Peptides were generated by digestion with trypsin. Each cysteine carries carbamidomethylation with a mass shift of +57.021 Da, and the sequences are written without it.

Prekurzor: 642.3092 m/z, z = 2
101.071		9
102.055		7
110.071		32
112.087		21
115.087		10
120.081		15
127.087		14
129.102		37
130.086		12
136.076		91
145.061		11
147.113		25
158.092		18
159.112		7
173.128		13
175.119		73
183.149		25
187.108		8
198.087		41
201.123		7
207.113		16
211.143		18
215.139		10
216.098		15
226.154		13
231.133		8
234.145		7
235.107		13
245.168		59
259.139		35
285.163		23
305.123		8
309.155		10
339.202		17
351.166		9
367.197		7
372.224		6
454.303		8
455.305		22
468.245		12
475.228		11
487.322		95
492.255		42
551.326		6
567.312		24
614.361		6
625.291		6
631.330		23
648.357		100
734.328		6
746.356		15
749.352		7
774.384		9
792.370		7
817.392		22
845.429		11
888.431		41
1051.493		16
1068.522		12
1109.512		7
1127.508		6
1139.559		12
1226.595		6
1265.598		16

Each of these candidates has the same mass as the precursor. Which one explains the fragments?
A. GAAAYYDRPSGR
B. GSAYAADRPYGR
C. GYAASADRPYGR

B fits best. Tally of matched b and y ions: 3 for A, 9 for B and 6 for C.

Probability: 0.99
Assignments: 112.087: R-NH3 immonium, 136.076: Y immonium, 145.061: b2, 158.092: y1-NH3, 175.119: y1, 198.087: b3-H2O, 207.113: int AY-CO, 216.098: b3, 235.107: int AY, 475.228: y4-NH3, 492.255: y4, 631.330: y5-NH3, 648.357: y5, 746.356: y6-NH3, 792.370: b8, 817.392: y7-NH3, 888.431: y8-NH3, 1051.493: y9-NH3, 1068.522: y9, 1139.559: y10, 1226.595: y11